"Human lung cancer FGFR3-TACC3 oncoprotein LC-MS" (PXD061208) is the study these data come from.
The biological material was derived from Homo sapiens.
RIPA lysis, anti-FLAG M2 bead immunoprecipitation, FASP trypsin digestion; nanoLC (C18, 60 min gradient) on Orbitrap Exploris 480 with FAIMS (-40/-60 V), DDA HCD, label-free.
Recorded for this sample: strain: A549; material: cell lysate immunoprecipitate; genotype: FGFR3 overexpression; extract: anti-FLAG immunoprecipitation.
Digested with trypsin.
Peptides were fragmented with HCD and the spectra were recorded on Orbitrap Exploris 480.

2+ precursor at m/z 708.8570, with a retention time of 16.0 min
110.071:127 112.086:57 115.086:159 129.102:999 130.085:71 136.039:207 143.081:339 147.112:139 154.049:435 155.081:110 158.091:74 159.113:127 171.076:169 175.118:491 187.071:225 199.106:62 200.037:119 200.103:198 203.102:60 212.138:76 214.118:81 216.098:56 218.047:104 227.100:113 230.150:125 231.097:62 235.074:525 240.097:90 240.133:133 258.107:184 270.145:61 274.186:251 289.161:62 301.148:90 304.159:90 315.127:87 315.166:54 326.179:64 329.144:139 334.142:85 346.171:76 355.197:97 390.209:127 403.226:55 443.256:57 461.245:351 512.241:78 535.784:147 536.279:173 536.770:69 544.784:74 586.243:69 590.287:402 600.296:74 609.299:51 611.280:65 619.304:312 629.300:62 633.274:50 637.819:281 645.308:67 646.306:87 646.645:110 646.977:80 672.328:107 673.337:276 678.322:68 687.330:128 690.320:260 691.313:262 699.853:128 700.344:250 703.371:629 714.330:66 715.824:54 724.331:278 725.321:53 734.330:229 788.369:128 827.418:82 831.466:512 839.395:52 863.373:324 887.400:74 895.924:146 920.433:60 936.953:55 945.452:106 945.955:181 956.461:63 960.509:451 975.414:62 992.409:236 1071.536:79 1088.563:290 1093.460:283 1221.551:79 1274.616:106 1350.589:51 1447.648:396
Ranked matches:
#1 AAGEQEKLEATNR (confidence 99%)
Modified residues: none; Formula: C57H97N19O23; Error: -0.7 ppm; Intensity explained: 41%; Bonds covered: 12 of 12; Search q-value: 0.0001; Protein: Pre-mRNA-splicing factor ATP-dependent RNA helicase DHX16 (DHX16, O60231)
Assigned peaks:
* 703.371 = y6
* 831.466 = y7
* 175.118 = y1
* 960.509 = y8
* 590.287 = y5
* 461.245 = y4
* 143.081 = b2
* 1088.563 = y9
* 637.819 = y11^2
* 673.337 = y12^2
* 700.344 = prec-17^2
* 200.103 = b3
* 258.107 = int. AGE
* 536.279 = y9-17^2
* 115.086 = a2
* 535.784 = y9-18^2
* 329.144 = b4
* 699.853 = prec-18^2
* 390.209 = y3
* 1274.616 = y11
* 301.148 = a4
* 240.097 = int. AGE-18
* 315.127 = int. GEQ
* 827.418 = b8
* 1071.536 = y9-17
* 600.296 = y10-18^2
* 158.091 = y1-17
* 544.784 = y9^2
* 586.243 = b6
* 714.330 = b7
* 956.461 = b9
* 629.300 = y11-17^2
* 289.161 = y2
* 112.086 = imm(R-17)
* 609.299 = y10^2